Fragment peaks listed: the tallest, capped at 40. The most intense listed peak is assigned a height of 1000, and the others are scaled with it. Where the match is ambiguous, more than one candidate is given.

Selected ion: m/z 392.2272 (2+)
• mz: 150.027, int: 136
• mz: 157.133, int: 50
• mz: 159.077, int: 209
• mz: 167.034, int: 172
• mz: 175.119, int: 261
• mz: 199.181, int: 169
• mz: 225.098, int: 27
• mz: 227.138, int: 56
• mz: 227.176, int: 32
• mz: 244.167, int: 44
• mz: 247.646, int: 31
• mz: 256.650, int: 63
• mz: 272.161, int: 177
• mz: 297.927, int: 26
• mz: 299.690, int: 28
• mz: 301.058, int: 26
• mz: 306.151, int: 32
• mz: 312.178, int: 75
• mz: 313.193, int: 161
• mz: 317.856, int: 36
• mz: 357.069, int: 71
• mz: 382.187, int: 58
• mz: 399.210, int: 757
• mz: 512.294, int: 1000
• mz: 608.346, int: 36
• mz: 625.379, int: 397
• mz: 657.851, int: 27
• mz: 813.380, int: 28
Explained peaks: 175.119 [y1 +R]; 312.178 [y2 +H]; 399.210 [y3 +S]; 512.294 [y4 +I]; 256.650 [y4^2+]; 625.379 [y5 +I]; 313.193 [y5^2+]; 159.077 [b2 +SA]; 272.161 [b3 +I]; 382.187 [y3-NH3]; 247.646 [y4-H2O^2+]; 608.346 [y5-NH3]; 244.167 [a3]; 199.181 [int(II-CO)]; 225.098 [int(SH)]; 227.176 [int(II)]
Assignment: SAIISHR
Confidence in the match: near certain, 99%
PTMs: none | Molecular formula: C33H58N12O10 | Protein: Enolase (eno, O66778) | Position in protein: 358-364 | Stretches of unproven order: S1-A2

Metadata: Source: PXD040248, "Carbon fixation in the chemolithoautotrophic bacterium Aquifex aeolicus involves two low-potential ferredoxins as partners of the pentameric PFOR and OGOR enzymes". Sampled organism(s): Aquifex aeolicus. The sample: strain: VF5; material: cells; medium: SME mineral medium with thiosulfate under H2/CO2; time: late exponential phase; extract: total protein extract (5% SDS), S-Trap digestion. Enzyme: trypsin. The instrument was Q Exactive, and the fragmentation method was HCD.